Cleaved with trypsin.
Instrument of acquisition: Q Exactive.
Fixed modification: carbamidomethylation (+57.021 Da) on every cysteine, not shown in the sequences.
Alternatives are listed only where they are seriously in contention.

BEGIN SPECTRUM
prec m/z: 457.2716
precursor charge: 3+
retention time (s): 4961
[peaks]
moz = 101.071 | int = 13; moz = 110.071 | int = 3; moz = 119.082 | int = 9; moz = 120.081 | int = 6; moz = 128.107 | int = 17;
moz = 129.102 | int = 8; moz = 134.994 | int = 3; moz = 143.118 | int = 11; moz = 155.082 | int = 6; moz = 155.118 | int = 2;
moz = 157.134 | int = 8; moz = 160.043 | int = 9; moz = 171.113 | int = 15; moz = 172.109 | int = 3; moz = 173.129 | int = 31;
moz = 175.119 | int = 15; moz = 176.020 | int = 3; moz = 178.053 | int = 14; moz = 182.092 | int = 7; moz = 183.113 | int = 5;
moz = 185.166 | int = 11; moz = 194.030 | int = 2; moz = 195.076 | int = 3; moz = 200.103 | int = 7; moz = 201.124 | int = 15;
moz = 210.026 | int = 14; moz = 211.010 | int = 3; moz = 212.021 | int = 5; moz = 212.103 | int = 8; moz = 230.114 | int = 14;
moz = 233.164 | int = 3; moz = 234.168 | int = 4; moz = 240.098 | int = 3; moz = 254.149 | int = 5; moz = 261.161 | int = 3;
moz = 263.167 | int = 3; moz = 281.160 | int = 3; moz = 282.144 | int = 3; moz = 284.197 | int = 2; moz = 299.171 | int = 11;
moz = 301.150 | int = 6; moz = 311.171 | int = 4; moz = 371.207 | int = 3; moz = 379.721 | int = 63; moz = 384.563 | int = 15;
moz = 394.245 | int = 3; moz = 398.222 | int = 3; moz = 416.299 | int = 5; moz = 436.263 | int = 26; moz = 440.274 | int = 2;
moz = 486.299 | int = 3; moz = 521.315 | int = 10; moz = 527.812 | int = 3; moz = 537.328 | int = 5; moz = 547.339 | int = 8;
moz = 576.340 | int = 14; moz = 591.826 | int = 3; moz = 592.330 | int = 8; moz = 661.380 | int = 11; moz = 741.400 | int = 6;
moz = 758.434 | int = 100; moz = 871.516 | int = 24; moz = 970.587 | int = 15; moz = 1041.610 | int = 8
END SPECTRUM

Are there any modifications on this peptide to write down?
None.

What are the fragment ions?
101.071 = imm(Q); 143.118 = int(AV-CO); 171.113 = int(AV); 172.109 = int(QA-CO); 173.129 = a2; 175.119 = y1; 183.113 = b2-H2O; 200.103 = int(QA); 201.124 = b2; 212.103 = int(PN); 230.114 = int(TQ); 284.197 = int(AVL); 299.171 = int(QAV); 301.150 = int(TQA); 311.171 = b3-H2O; 371.207 = y6-NH3 2+; 379.721 = y6 2+; 416.299 = y3; 436.263 = y7 2+; 521.315 = y9 2+; 547.339 = y4; 661.380 = y5; 758.434 = y6; 871.516 = y7; 970.587 = y8

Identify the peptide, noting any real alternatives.
* VTQAVLPNMLKR - 0.99

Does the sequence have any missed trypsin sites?
Cleavage was missed after K11, for a total of 1.

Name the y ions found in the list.
y1, y3, y4, y5, y6, y7, y8 and y9.